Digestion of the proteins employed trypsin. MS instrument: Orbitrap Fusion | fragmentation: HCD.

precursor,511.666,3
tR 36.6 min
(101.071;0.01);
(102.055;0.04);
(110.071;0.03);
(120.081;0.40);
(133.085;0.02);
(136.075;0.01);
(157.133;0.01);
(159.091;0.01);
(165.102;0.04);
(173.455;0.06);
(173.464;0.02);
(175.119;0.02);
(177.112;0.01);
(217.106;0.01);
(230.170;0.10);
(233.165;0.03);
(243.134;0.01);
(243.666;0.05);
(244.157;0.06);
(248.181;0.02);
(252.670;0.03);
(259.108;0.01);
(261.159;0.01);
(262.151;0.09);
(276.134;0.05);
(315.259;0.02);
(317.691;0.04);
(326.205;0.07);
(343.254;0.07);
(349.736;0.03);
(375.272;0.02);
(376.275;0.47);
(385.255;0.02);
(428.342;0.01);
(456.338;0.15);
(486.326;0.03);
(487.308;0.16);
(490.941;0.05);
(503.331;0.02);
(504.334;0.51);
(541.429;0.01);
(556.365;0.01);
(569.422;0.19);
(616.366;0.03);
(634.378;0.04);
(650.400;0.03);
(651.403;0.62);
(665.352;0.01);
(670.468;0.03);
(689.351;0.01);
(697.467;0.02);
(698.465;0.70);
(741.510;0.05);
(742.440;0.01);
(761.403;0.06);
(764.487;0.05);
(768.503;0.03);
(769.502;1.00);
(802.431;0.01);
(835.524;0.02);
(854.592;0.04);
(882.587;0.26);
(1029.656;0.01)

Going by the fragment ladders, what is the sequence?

For the precursor at m/z 511.666 in charge state 3+, the neutral mass is 1531.976 Da.

Beginning at water plus a proton (19.018), read the y ions from the C-terminus:
y1 376.275: +357.257 = K(+229.16)
y2 504.334: +128.059 = Q
y3 651.403: +147.069 = F
y4 764.487: +113.084 = L/I
y5 835.524: +71.037 = A
Subtract the last y ion from the whole peptide (MH+): 697.46 = a gap, left open

b series read N-terminus first; origin at a proton (1.007):
b1 343.254: +342.247 = L/I with the terminal +229.16
b2 456.338: +113.084 = L/I
b3 569.422: +113.084 = L/I
b4 698.465: +129.043 = E
b5 769.502: +71.037 = A
b6 882.587: +113.085 = L/I
b7 1029.656: +147.069 = F
From the end of the b ladder to the whole peptide (MH+, less water): 485.32 = a gap that may be K(+229.16) + Q (this step gives no order)

Peptide matched to the spectrum: (+229.16)-LLLEAIFQK(+229.16), computed mass 1531.974 Da. The steps do not tell L from I, so the letters chosen there are not shown by the ladders.

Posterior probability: 99%
Annotated peaks:
y1 376.275
y2 504.334
y2^2 252.670
y3 651.403
y3^2 326.205
y4 764.487
y5 835.524
b1 343.254
b2 456.338
b3 569.422
b4 698.465
b5 769.502
b6 882.587
b7 1029.656
y2-H2O 486.326
y2-NH3 487.308
y2-NH3^2 244.157
y3-NH3 634.378
y3-NH3^2 317.691
a1 315.259
a2 428.342
a3 541.429
a4 670.468
a5 741.510
a6 854.592
int(IF-CO) 233.165
int(LE) 243.134
int(IF) 261.159
int(FQ) 276.134
imm(Q) 101.071
imm(E) 102.055
imm(F) 120.081
tag ion 230.170